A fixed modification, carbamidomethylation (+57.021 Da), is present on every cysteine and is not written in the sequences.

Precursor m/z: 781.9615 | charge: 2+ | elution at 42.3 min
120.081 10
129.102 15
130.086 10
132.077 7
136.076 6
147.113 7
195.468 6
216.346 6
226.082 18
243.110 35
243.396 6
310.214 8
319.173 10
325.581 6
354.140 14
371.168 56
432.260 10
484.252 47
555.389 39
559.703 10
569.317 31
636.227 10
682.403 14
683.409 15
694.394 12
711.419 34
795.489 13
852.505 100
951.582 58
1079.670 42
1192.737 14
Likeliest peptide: NQQLKVGILHLGSR
Estimated confidence: 0.99
Modified residues: none
Mass error: +2.0 ppm
Explained intensity: 76%
Source protein: X antigen family member 1 (XAGE1A, Q9HD64)
Species: Homo sapiens
Neutral mass: 1561.908 Da
Marked peaks: 852.51 = y8 | 951.58 = y9 | 371.17 = b3 | 484.25 = b4 | 1079.67 = y10 | 243.11 = b2 | 711.42 = b6 | 569.32 = y5 | 226.08 = b2-NH3 | 682.40 = y6 | 1192.74 = y11 | 354.14 = b3-NH3 | 795.49 = y7 | 694.39 = b6-NH3 | 319.17 = y3 | 432.26 = y4

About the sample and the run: The sample material stems from Homo sapiens. The digesting enzyme was trypsin. The method of fragmentation was HCD.